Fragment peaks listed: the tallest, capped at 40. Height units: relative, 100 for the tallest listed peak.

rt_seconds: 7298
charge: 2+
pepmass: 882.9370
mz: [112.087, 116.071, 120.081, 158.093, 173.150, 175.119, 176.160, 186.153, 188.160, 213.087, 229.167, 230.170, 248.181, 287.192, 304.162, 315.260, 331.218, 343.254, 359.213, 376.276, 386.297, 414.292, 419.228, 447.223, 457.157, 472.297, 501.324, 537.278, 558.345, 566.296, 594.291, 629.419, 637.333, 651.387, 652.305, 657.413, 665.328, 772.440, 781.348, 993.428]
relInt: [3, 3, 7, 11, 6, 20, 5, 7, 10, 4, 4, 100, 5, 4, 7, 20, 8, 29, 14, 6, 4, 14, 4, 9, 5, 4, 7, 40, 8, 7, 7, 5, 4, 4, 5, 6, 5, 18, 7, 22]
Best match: [TMT6plex]-IASGVDPDEDFGTGR (confidence 99%)
PTMs: a TMT 6/10/11-plex tag on the N-terminus
Elemental formula: C72[13C]4H118N19[15N]O28
Bonds covered: 10 of 14
Measured neutral mass: 1763.859 Da
Stretches of unproven order: P7-D8, F11-G14
Fragment matches:
112.087 → imm R-NH3
120.081 → imm F
158.093 → y(1)-NH3
175.119 → y(1)
213.087 → internal DP
230.170 → whole tag
315.260 → a(1)
343.254 → b(1)
386.297 → a(2)
414.292 → b(2)
457.157 → internal DPDE
501.324 → b(3)
537.278 → y(5)
558.345 → b(4)
629.419 → a(5)
652.305 → y(6)
657.413 → b(5)
772.440 → b(6)
781.348 → y(7)
993.428 → y(9)

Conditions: Organism of origin: Emiliania huxleyi. The digest was prepared with trypsin. MS2 spectra: HCD, acquired on Q Exactive HF.